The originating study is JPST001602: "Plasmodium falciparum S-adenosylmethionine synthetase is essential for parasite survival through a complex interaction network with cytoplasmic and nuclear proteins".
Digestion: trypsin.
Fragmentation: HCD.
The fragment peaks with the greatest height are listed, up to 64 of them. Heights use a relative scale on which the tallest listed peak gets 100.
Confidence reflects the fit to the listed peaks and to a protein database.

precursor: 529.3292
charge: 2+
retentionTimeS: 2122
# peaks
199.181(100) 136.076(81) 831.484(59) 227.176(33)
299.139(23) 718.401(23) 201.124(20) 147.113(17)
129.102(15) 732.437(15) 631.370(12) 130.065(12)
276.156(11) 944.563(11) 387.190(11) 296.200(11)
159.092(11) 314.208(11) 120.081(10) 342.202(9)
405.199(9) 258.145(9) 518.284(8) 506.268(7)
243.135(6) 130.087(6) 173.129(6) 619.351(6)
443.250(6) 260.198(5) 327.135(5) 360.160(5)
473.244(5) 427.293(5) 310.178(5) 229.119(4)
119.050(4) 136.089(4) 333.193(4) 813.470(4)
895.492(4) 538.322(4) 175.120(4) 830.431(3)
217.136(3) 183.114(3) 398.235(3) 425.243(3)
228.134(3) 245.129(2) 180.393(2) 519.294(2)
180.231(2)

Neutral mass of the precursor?
First m/z − 1.00728, then × 2: 1056.644 Da.

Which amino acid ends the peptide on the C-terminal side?
The residue is lysine (K).

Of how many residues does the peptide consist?
Its length is 9 residues.

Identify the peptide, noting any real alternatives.
1) IILSLLEEK | 0.99

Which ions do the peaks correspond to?
129.102 = y1-H2O | 130.087 = y1-NH3 | 147.113 = y1 | 173.129 = internal LS-CO | 183.114 = internal LS-H2O | 199.181 = a2 | 201.124 = internal LS | 227.176 = b2 | 243.135 = internal LE | 258.145 = y2-H2O | 276.156 = y2 | 296.200 = internal ILS-H2O | 314.208 = internal ILS | 387.190 = y3-H2O | 405.199 = y3 | 427.293 = b4 | 443.250 = internal SLLE | 518.284 = y4 | 631.370 = y5 | 718.401 = y6 | 813.470 = y7-H2O | 831.484 = y7 | 944.563 = y8

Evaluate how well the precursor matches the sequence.
Theory gives m/z 529.3288; the error is then +0.7 ppm.

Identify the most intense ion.
Assignment for m/z 199.181: a2, i.e. the first 2 residues (II), charge 1+, minus CO.

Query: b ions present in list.
b2 and b4.